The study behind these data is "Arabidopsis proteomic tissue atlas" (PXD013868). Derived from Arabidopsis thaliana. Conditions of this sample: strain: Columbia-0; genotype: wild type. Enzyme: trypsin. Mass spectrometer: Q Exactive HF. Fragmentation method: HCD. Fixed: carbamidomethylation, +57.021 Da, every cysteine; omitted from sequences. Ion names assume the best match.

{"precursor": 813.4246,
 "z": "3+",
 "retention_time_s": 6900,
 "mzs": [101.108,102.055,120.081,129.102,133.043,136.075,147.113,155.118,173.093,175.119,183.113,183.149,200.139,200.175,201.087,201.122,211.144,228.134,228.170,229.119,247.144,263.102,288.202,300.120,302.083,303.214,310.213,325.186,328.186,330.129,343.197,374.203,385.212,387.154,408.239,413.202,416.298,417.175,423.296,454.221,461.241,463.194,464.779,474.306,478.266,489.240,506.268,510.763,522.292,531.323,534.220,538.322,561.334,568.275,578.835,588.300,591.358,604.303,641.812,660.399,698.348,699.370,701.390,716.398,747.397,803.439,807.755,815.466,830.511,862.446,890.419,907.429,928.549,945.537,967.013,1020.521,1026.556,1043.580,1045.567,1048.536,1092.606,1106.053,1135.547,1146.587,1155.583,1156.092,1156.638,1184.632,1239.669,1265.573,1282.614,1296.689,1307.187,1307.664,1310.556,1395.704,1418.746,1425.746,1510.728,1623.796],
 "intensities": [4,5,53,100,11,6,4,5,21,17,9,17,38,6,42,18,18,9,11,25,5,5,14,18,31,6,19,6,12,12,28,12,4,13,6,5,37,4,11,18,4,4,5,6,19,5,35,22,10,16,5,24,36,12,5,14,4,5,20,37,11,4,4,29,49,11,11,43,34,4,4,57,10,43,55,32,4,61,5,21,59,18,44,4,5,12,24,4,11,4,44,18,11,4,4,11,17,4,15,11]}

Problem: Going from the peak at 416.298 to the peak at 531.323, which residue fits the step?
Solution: The gap equals 115.025 and corresponds to aspartate (D), which has a residue mass of 115.027.

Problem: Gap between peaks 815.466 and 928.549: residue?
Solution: Gap 113.083: leucine or isoleucine (L/I), residue mass 113.084.

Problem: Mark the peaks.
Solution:
  147.113 y1+ +K
  303.214 y2+ +R
  416.298 y3+ +L
  531.323 y4+ +D
  747.397 y6+ +SE
  374.203 y6++
  907.429 y7+ +C
  454.221 y7++
  1020.521 y8+ +L
  510.763 y8++
  1135.547 y9+ +D
  568.275 y9++
  1282.614 y10+ +F
  641.812 y10++
  1395.704 y11+ +I
  698.348 y11++
  1510.728 y12+ +D
  1623.796 y13+ +L
  967.013 y16++ +PLV
  1048.536 y17++ +Y
  1106.053 y18++ +D
  1155.583 y19++ +V
  228.170 b2+ +KV
  343.197 b3+ +D
  506.268 b4+ +Y
  716.398 b6+ +PL
  815.466 b7+ +V
  408.239 b7++
  928.549 b8+ +L
  464.779 b8++
  1043.580 b9+ +D
  522.292 b9++
  578.835 b10++ +I
  1418.746 b12+ +FD
  1146.587 b19++
  129.102 y1-H2O+
  200.139 y3-NH3++
  890.419 y7-NH3+
  1265.573 y10-NH3+
  211.144 b2-NH3+
  325.186 b3-H2O+
  489.240 b4-NH3+
  699.370 b6-NH3+
  1026.556 b9-NH3+
  101.108 a1+
  200.175 a2+
  478.266 a4+
  807.755 precursor-NH3+++
  201.122 internal LD-CO
  229.119 internal LD
  263.102 internal FD
  310.213 internal PLV
  328.186 internal VLD
  423.296 internal PLVL
  538.322 internal PLVLD
  102.055 imm. E
  120.081 imm. F
  133.043 imm. C(cam)
  136.075 imm. Y
  1156.092 y19++ M+1

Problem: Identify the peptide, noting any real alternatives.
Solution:
#1 KVDYPLVLDIFDLCSEDLRK, probability 0.99

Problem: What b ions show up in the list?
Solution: b2, b3, b4, b6, b7, b8, b9, b10, b12 and b19.

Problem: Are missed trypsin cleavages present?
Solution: 2 missed: after K1 and R19.

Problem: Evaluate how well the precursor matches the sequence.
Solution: The calculated m/z equals 813.4260; accordingly, the error equals -1.8 ppm.